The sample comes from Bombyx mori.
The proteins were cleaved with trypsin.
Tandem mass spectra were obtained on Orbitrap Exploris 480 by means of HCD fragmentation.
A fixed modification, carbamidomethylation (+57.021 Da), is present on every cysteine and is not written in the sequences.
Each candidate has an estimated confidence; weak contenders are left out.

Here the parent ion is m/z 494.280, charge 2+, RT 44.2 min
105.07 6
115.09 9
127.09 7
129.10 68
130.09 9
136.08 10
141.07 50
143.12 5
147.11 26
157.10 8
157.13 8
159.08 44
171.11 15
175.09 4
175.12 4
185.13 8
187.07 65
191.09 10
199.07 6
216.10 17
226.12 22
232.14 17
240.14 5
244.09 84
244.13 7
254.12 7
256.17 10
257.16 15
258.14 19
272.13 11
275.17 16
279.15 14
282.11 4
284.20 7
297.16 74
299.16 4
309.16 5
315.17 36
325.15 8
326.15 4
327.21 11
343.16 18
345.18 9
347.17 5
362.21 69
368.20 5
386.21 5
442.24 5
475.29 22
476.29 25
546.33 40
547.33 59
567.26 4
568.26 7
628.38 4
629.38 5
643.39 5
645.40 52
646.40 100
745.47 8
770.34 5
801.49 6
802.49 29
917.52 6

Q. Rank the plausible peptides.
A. ADGVVAISQK
ID confidence: near certain

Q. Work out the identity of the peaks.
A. 129.10: y1-H2O; 130.09: y1-NH3; 143.12: internal-VA-CO; 147.11: y1; 157.10: internal-GV; 157.13: internal-AI-CO; 159.08: a2; 171.11: internal-VA; 185.13: internal-AI; 187.07: b2; 216.10: a3; 244.09: b3; 256.17: internal-GVV; 257.16: y2-H2O; 258.14: y2-NH3; 272.13: internal-DGV; 275.17: y2; 284.20: internal-VAI; 315.17: a4; 325.15: b4-H2O; 327.21: internal-GVVA; 343.16: b4; 345.18: y3-NH3; 362.21: y3; 442.24: b5; 475.29: y4; 546.33: y5; 645.40: y6; 801.49: y8

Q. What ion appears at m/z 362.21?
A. m/z: 362.21 | Ion: y3 | Description: the last 3 residues (SQK), charge 1+

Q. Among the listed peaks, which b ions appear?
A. b2, b3, b4 and b5.